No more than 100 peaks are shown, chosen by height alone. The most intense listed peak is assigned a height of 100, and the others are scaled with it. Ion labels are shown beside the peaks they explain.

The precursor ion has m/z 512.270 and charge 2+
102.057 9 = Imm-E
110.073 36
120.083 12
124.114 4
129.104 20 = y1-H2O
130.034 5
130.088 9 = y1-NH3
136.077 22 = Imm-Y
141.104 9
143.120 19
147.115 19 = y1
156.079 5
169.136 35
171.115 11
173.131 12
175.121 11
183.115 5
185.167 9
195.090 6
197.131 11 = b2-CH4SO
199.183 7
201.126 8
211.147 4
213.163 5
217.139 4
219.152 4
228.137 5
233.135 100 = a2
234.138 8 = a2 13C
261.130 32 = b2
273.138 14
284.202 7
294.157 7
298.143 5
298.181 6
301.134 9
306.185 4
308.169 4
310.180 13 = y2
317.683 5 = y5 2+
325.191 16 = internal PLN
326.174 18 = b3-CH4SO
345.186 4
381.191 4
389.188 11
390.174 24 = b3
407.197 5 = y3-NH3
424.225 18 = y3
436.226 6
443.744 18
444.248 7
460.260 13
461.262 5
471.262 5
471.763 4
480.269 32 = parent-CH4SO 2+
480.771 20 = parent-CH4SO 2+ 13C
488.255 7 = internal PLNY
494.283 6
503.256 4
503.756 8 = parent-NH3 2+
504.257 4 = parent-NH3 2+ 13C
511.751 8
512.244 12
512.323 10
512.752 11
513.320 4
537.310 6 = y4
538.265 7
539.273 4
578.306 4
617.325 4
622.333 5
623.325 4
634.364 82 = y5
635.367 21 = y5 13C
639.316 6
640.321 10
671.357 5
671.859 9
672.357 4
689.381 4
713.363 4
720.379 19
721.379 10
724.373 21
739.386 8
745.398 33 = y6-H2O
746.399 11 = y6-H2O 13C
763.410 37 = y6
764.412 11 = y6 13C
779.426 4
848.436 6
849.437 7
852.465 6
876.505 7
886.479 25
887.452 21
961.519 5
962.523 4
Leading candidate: M[+15.9949]IEPLNYK
Confidence in the match: near certain, 99%
Molecular formula: C46H74N10O14S
Explained intensity: 49%
Backbone bonds with an ion: 6 of 7
Organism: Leuconostoc gasicomitatum

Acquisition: Sample conditions: material: bacterial cells; medium: meat simulation medium; time: exponential growth phase. Proteins were cut into peptides with trypsin. Spectra were recorded on Q Exactive HF-X using HCD fragmentation.